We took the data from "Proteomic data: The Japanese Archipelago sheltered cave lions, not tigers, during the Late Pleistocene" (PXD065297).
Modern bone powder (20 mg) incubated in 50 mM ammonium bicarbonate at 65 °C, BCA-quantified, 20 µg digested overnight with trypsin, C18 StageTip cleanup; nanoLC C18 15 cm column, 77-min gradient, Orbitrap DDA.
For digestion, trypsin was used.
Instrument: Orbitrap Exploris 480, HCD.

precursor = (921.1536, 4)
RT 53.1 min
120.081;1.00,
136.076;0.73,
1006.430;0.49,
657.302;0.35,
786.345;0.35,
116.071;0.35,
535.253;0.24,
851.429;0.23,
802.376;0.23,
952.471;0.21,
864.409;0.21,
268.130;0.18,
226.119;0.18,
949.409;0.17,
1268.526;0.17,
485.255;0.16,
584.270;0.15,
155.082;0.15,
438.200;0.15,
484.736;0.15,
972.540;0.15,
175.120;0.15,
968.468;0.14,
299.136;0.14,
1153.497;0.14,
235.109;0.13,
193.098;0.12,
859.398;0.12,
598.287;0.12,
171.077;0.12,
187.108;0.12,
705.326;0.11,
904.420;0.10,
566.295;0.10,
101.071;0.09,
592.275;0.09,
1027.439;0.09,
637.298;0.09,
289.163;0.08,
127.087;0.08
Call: GSQGSQGPAGP[Oxidation]P[Oxidation]GPP[Oxidation]GPPGP[Oxidation]PGPSGGGYDFGYEGDFYR
Conf.: very weak, 5%
Could also be: GSQGSQGPAGP[Oxidation]P[Oxidation]GPPGPP[Oxidation]GP[Oxidation]PGPSGGGYDFGYEGDFYR (very weak, 5%); GSQGSQGPAGP[Oxidation]P[Oxidation]GPPGP[Oxidation]PGPP[Oxidation]GPSGGGYDFGYEGDFYR (very weak, 5%); GSQGSQGPAGPP[Oxidation]GPP[Oxidation]GP[Oxidation]PGP[Oxidation]PGPSGGGYDFGYEGDFYR (very weak, 5%)
The doubt is over which residue is modified.
Measured neutral mass: 3680.585 Da
Assigned peaks, assuming the first: {"175.120": "y1 +R", "485.255": "y3 +FY", "657.302": "y5 +GD", "786.345": "y6 +E", "949.409": "y7 +Y", "1006.430": "y8 +G", "1153.497": "y9 +F", "1268.526": "y10 +D", "1027.439": "y19++", "127.087": "int GP-CO", "155.082": "int GP", "171.077": "int GP[Oxidation]", "226.119": "int GPA", "268.130": "int P[Oxidation]GP", "299.136": "int GPSG", "438.200": "int P[Oxidation]GPP[Oxidation]G", "535.253": "int P[Oxidation]GPP[Oxidation]GP", "101.071": "imm Q", "120.081": "imm F", "136.076": "imm Y"}